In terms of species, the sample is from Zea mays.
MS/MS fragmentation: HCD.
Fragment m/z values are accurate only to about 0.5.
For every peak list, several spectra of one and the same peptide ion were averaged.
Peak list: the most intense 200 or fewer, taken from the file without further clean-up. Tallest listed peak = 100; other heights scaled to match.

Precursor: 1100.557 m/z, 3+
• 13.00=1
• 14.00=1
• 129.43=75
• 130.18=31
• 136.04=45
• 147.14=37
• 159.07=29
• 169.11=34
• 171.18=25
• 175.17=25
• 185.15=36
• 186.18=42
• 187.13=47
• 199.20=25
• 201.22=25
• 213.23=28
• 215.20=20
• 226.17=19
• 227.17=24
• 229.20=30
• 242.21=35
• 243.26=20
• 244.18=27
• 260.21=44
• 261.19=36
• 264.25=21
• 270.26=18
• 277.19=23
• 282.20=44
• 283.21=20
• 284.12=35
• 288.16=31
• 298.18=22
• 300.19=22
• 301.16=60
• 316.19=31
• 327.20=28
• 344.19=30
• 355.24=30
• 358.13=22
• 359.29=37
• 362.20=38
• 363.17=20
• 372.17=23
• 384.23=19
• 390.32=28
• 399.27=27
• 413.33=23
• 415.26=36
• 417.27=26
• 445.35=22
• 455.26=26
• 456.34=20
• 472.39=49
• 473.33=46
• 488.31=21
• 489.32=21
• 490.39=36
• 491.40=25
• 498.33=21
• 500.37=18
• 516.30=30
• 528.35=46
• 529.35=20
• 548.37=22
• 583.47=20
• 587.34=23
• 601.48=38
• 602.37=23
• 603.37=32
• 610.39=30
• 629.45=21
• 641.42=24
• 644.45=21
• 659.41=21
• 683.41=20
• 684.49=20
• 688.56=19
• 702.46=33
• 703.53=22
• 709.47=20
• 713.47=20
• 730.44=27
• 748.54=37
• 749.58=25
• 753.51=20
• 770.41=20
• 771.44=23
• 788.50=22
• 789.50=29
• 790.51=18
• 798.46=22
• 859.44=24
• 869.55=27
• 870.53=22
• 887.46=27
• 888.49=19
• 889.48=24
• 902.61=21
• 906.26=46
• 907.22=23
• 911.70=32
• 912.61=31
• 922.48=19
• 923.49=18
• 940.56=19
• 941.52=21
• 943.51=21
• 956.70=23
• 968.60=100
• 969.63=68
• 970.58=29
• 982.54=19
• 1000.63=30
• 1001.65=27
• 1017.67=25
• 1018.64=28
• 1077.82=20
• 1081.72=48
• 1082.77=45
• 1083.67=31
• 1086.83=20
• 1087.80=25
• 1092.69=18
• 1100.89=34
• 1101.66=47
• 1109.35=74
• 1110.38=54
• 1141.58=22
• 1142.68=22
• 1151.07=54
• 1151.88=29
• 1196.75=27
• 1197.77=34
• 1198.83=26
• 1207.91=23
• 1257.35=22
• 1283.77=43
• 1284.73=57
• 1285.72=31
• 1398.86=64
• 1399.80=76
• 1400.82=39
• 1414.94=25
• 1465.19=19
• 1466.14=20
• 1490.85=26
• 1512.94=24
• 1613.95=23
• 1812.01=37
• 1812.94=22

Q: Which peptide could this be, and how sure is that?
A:
#1 GQDATGEEVIKPYTPTTLDSDLGYFELVIK [confident, 99%]

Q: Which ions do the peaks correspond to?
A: imm(Y) at 136.04, y1 at 147.14, b2-NH3 at 169.11, b2 at 186.18, y2-H2O at 242.21, y2 at 260.21, b3-NH3 at 284.12, b3 at 301.16, b4-NH3 at 355.24, y3 at 359.29, b4 at 372.17, b5-H2O at 455.26, y4 at 472.39, y5-H2O at 583.47, y5 at 601.48, b7 at 659.41, y6 at 748.54, b8-H2O at 770.41, b8 at 788.50, a9 at 859.44, b9 at 887.46, b9 M+1 at 888.49, y16++ at 906.26, y7 at 911.70, y17++ at 956.70, y8 at 968.60, y8 M+1 at 969.63, b10-H2O at 982.54, b10 or y27+++ at 1000.63, y9 at 1081.72, y19++ at 1086.83, y20++ at 1151.07, y10 at 1196.75, y11 at 1283.77, y12 at 1398.86, b26++ at 1414.94, y26++ at 1465.19

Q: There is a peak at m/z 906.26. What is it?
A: Identity of m/z 906.26: y16++ - the last 16 residues (PTTLDSDLGYFELVIK), charge 2+.